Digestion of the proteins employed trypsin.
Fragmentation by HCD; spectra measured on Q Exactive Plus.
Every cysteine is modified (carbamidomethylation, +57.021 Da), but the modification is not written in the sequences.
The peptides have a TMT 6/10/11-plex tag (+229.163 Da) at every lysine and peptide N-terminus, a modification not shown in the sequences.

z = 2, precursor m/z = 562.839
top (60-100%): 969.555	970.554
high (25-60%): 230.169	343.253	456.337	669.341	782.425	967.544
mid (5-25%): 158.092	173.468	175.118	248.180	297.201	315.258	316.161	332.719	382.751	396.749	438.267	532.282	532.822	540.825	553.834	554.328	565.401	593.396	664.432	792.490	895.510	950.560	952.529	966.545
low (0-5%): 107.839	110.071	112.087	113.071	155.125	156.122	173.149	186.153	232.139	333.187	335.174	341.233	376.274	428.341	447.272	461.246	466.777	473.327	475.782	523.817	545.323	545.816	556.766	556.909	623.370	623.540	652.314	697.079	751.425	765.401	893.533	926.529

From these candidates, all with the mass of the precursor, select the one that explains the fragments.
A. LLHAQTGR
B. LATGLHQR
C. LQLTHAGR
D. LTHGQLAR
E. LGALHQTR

Answer: A

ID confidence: 99%
Assignments: 110.07 = H immonium | 112.09 = R-NH3 immonium | 158.09 = y1-NH3 | 175.12 = y1 | 230.17 = intact tag | 232.14 = y2 | 315.26 = a1 | 316.16 = y3-NH3 | 332.72 = b4++ | 333.19 = y3 | 335.17 = y6++ | 343.25 = b1 | 396.75 = b5++ | 428.34 = a2 | 438.27 = b6-H2O++ | 447.27 = b6++ | 456.34 = b2 | 461.25 = y4 | 466.78 = b7-H2O++ | 475.78 = b7++ | 532.28 = y5 | 553.83 = precursor-H2O++ | 554.33 = precursor-NH3++ | 565.40 = a3 | 593.40 = b3 | 652.31 = y6-NH3 | 664.43 = b4 | 669.34 = y6 | 765.40 = y7-NH3 | 782.43 = y7 | 792.49 = b5 | 893.53 = b6 | 950.56 = b7